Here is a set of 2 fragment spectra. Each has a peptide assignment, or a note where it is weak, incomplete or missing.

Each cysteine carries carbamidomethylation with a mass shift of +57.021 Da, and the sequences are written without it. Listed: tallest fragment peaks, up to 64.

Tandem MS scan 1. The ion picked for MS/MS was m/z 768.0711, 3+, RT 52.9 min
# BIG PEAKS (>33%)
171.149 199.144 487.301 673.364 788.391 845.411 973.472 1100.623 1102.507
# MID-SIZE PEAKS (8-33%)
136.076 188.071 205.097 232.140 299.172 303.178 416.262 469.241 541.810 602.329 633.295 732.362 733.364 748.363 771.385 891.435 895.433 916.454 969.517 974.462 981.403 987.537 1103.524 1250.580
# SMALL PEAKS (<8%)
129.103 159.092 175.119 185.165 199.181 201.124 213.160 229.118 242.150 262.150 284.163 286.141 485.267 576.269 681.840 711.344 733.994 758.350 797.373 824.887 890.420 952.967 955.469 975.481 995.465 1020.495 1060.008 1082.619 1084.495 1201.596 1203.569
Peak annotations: 175.119: y1, 232.140: y2, 303.178: y3, 416.262: y4, 487.301: y5, 602.329: y6, 673.364: y7, 788.391: y8, 845.411: y9, 916.454: y10, 973.472: y11, 1102.507: y12, 1201.596: y13, 199.144: b2, 987.537: b9, 1100.623: b10, 955.469: y11-H2O, 1084.495: y12-H2O, 969.517: b9-H2O, 485.267: b9-H2O 2+, 1082.619: b10-H2O, 541.810: b10-H2O 2+, 171.149: a2, 185.165: VI-CO internal, 201.124: VE-CO internal, 213.160: VI internal, 229.118: VE internal, 242.150: IAG internal, 286.141: VEG internal
Ranked matches:
1. VVITKDETTIVEGAGDADAIAGR with an M+1 precursor, 0.99
Modified residues: none

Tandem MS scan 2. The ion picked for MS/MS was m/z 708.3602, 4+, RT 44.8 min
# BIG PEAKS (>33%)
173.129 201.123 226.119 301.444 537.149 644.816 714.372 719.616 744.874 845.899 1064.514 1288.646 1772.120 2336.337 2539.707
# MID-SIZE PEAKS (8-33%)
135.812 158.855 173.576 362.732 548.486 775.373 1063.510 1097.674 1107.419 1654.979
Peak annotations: 714.372: y6, 1063.510: y9, 644.816: y11 2+, 744.874: y13 2+, 845.899: y15 2+, 201.123: b2, 173.129: a2
Ranked matches:
1. SLQAAGLEVGTISDVTPQPHN[Deamidated]GCRPPK, 0.60

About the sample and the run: Proteolytic enzyme: trypsin. Instrument: Q Exactive (fragmentation by HCD).